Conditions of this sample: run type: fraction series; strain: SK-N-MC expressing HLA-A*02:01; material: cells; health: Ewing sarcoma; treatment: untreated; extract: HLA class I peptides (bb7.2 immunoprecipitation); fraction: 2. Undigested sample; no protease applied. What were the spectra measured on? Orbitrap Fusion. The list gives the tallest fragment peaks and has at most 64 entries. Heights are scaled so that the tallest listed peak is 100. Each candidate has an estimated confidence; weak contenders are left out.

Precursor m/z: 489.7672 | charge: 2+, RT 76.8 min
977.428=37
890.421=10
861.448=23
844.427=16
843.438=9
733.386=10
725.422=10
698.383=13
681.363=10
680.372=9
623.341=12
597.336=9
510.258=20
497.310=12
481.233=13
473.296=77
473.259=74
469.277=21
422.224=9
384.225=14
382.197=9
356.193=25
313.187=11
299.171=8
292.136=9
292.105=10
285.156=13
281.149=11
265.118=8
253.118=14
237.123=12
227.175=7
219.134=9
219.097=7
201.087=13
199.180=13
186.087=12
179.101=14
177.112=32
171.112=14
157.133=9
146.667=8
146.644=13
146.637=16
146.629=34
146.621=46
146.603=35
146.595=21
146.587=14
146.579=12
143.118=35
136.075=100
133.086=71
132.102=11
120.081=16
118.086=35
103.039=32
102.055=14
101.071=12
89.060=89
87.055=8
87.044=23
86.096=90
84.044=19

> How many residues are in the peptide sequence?
A total of 9 residues.

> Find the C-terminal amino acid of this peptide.
V = valine.

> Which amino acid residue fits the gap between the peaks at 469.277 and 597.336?
It works out to 128.059, which fits glutamine (Q) (residue mass 128.059).

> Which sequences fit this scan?
GLNAIQTYV
P(correct): 0.99
Other contenders: none

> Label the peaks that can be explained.
136.075 imm Y, 86.096 imm L/I, 143.118 a2, 118.086 y1, 356.193 b4, 861.448 b8, 469.277 b5, 510.258 y4, 84.044 imm Q-NH3, 844.427 b8-NH3, 171.112 b2, 285.156 b3, 698.383 b7, 101.071 imm Q, 623.341 y5, 281.149 y2, 313.187 internal AIQ, 681.363 b7-NH3, 597.336 b6, 382.197 y3, 843.438 b8-H2O, 680.372 b7-H2O, 87.055 imm N, 299.171 internal LNA

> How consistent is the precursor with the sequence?
Since the calculated m/z is 489.7664, the error works out to +1.7 ppm.

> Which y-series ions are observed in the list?
y1, y2, y3, y4 and y5.

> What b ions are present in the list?
b2, b3, b4, b5, b6, b7 and b8.